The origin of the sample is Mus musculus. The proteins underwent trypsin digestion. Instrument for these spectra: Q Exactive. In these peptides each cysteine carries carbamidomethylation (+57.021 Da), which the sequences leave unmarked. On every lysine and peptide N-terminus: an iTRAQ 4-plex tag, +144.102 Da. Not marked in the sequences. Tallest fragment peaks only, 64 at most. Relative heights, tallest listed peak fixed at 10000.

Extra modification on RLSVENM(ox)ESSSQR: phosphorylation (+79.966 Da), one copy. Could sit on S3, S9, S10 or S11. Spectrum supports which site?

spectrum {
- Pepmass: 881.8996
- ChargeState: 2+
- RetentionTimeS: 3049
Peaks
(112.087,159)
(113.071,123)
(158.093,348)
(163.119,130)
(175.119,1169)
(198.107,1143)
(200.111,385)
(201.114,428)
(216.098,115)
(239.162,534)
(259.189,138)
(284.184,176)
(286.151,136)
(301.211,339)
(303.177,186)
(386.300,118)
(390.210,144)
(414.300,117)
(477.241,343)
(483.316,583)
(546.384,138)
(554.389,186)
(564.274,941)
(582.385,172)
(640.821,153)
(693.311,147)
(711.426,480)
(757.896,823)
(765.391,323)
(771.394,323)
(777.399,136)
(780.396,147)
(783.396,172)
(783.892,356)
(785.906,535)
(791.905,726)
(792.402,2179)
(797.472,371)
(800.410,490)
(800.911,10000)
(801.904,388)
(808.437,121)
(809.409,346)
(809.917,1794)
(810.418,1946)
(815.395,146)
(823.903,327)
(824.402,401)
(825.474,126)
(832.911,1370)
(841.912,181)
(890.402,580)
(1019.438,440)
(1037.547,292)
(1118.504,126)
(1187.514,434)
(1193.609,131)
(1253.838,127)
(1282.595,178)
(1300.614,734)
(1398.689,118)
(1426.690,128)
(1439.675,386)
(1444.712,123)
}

Site = S3; peptide = RLS(ph)VENM(ox)ESSSQR. Take y5 at 564.274, y6 at 693.311 and b5 at 809.409: this evidence fits S3 and not S9. The observation of y4 at 477.241, y5 at 564.274 and b5 at 809.409 is consistent with S3 and inconsistent with S10. S3 fits y4 at 477.241, y5 at 564.274 and b5 at 809.409; the alternative, S11, fails to.

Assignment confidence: near certain
Ion assignments:
175.12 → y1
303.18 → y2
390.21 → y3
477.24 → y4
564.27 → y5
693.31 → y6
301.21 → b1
414.30 → b2
809.41 → b5
158.09 → y1-NH3
286.15 → y2-NH3
890.40 → y8-CH4SO
1019.44 → y9-CH4SO
1118.50 → y10-CH4SO
483.32 → b3-H3PO4
582.39 → b4-H3PO4
711.43 → b5-H3PO4
825.47 → b6-H3PO4
386.30 → a2
832.91 → precursor-H3PO4++
112.09 → immonium R-NH3